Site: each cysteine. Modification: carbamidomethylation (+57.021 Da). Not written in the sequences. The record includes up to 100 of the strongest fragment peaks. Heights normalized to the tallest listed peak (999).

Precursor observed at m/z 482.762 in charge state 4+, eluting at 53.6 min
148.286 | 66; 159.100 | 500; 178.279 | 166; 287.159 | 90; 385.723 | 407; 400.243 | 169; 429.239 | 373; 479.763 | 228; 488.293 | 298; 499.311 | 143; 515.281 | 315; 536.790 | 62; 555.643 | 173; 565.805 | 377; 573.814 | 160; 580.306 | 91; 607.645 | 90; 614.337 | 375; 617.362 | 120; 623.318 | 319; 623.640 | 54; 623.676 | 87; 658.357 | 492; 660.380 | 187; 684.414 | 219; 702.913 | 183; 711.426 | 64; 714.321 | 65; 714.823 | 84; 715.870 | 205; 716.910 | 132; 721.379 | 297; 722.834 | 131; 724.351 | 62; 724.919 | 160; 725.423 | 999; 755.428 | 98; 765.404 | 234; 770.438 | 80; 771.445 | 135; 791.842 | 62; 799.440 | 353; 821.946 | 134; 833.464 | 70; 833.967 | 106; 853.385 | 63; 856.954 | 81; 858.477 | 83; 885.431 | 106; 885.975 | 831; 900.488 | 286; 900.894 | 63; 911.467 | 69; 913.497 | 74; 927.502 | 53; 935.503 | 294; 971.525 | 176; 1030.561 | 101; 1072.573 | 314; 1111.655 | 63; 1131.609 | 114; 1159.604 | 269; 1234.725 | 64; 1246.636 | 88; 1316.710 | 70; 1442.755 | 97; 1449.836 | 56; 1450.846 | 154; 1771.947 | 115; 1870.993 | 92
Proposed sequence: SLNRVPDTATSRDVIQR (99%)
Modifications: none; Molecular formula: C79H138N28O28; Calculated monoisotopic mass: 1927.0235 Da; Bond coverage: 12 of 16; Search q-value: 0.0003; Order taken from the database: S1-R4, V5-P6
Matched peaks: z1 = 159.100; z2 = 287.159; z6^2+ = 385.723; z3 = 400.243; z7^2+ = 429.239; z8^2+ = 479.763; c4 = 488.293; z4 = 499.311; z9^2+ = 515.281; c10^2+ = 536.790; z10^2+ = 565.805; c11^2+ = 580.306; z5 = 614.337; z11^2+ = 623.318; c12^2+ = 658.357; c6 = 684.414; c13^2+ = 715.870; z13^2+ = 721.379; c14^2+ = 765.404; z6 = 770.438; z6+H = 771.445; c7 = 799.440; c15^2+ = 821.946; z7+H = 858.477; c16^2+ = 885.975; c8 = 900.488; c9 = 971.525; z9+H = 1030.561; c10 = 1072.573; z10+H = 1131.609; c11 = 1159.604; z11+H = 1246.636; z13+H = 1442.755

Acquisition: The sample was taken from Mus musculus. Sample details: material: hippocampal synaptosomes; treatment: DSSO cross-linking. Enzyme: trypsin. Mass spectrometer LTQ Orbitrap, fragmentation ETD.